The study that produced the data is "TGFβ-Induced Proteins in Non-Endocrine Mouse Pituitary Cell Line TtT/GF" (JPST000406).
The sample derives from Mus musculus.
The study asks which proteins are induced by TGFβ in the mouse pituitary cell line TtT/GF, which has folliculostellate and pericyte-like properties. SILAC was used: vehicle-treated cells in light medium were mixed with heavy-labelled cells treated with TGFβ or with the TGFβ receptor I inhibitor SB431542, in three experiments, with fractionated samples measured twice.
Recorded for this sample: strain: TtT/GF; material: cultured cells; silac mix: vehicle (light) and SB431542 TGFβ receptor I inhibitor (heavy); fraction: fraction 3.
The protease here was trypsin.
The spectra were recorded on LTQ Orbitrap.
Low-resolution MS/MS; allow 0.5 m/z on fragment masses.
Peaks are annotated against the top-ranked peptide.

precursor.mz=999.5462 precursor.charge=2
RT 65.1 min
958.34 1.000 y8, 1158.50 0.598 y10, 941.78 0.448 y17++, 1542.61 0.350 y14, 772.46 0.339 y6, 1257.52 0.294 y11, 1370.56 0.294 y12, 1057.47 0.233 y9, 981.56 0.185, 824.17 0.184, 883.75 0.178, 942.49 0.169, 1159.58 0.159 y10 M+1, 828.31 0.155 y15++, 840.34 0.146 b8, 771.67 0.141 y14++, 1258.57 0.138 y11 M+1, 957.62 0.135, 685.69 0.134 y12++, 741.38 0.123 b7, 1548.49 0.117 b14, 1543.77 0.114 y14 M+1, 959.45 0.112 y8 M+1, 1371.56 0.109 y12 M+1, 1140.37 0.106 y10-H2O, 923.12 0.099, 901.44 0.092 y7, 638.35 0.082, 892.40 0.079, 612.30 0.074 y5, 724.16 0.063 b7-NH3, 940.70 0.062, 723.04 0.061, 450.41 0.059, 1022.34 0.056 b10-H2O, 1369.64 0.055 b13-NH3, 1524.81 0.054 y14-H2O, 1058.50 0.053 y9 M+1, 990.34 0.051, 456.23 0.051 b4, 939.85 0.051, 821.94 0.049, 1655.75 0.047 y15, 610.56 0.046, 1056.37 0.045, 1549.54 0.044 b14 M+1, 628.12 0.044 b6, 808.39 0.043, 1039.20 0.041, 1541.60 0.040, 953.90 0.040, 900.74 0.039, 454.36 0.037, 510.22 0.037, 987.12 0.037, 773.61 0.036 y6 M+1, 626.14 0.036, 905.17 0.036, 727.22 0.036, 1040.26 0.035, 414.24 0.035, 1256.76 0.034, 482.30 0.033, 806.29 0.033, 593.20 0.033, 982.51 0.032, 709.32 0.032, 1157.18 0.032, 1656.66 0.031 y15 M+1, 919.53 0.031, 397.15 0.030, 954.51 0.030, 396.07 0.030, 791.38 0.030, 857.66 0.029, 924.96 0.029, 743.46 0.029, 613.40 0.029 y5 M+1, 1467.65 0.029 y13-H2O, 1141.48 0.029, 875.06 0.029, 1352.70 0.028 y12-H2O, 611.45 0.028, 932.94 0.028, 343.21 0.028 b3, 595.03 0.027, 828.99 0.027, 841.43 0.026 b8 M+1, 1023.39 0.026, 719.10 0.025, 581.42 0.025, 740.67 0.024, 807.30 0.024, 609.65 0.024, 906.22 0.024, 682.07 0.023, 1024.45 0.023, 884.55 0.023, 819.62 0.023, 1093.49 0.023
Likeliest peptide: DVQIGDIVTVGEC(cam)R(+6)PLSK(+6) (prob. 99%)
PTMs: carbamidomethylation on C13, a heavy SILAC label on R14 and a heavy SILAC label on K18
Molecular formula: C72[13C]12H144N24O29S
Precursor error: +6.2 ppm
Backbone bonds with an ion: 12 of 17
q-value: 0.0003